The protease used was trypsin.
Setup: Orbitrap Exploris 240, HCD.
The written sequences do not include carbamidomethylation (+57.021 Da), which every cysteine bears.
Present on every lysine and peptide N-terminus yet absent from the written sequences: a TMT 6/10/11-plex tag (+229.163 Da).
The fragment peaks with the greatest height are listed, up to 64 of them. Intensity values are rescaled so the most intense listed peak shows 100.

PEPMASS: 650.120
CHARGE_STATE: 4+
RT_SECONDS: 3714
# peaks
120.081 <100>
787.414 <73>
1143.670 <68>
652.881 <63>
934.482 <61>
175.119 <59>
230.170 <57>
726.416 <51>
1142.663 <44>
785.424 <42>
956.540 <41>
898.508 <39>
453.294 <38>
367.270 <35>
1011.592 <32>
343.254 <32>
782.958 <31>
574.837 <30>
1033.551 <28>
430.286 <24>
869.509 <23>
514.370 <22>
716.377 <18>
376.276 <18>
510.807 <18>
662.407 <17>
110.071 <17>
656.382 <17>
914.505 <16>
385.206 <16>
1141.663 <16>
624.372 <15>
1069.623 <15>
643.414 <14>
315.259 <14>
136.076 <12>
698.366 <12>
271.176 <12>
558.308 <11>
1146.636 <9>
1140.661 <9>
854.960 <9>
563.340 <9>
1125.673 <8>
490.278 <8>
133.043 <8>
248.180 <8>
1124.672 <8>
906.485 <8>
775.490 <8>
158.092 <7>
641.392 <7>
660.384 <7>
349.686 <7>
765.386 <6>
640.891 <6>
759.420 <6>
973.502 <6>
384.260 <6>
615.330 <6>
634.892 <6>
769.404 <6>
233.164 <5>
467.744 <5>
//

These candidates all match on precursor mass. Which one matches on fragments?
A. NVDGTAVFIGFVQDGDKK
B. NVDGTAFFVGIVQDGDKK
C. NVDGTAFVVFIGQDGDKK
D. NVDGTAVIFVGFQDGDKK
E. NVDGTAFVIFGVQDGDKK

E, NVDGTAFVIFGVQDGDKK. Match counts for b and y ions: 14 for A, 11 for B, 12 for C, 11 for D and 16 for E.

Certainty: 99%
Peak identities:
| m/z | ion |
|---|---|
| 376.276 | y1 |
| 367.270 | y2^2+ |
| 453.294 | y4^2+ |
| 510.807 | y5^2+ |
| 574.837 | y6^2+ |
| 624.372 | y7^2+ |
| 652.881 | y8^2+ |
| 726.416 | y9^2+ |
| 782.958 | y10^2+ |
| 558.308 | b3 |
| 615.330 | b4 |
| 716.377 | b5 |
| 787.414 | b6 |
| 934.482 | b7 |
| 1033.551 | b8 |
| 1146.636 | b9 |
| 698.366 | b5-H2O |
| 769.404 | b6-H2O |
| 759.420 | a6 |
| 906.485 | a7 |
| 120.081 | immonium F |
| 230.170 | cleaved tag |
Further peaks fit a co-eluting peptide: LSPEELLLR, 2+, precursor 649.90. Ions: y1 175.119, b2 430.286, y4 514.370, y5 643.414, b4 656.382, b5 785.424, y7 869.509, b6 898.508, y8 956.540, b7 1011.592, b8 1124.672